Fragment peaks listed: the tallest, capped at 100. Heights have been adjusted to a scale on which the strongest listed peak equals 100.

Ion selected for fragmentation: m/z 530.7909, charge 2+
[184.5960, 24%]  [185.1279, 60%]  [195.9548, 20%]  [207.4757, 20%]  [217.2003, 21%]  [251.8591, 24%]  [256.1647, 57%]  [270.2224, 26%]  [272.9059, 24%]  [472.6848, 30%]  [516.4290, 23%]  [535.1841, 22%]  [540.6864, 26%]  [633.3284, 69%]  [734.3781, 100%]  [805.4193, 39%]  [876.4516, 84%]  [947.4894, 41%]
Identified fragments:
633.3284 y7
734.3781 y8 +T
805.4193 y9 +A
876.4516 y10 +A
947.4894 y11 +A
185.1279 b2 +IA
256.1647 b3 +A
Possible identities:
* IAAATSASAAAR, very likely, 90%
PTMs: none; Molecular formula: C43H77N15O16; Calculated mass: 1059.5673 Da; Precursor error: -0.0 ppm; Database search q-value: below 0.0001; Protein match: SPX domain-containing protein (CTHT_0008280, G0S006); Location: 586-597; Observed mass: 1059.567 Da; Order not fixed by the main ion series: S6-R12

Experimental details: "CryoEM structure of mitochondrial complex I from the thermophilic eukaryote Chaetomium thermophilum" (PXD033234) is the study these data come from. Source organism: Thermochaetoides thermophila. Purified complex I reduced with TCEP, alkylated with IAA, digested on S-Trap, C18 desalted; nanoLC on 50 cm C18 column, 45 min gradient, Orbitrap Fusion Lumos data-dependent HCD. Sample details: material: purified mitochondrial complex I. Proteolysis was carried out with trypsin. Setup: Orbitrap Fusion Lumos, HCD.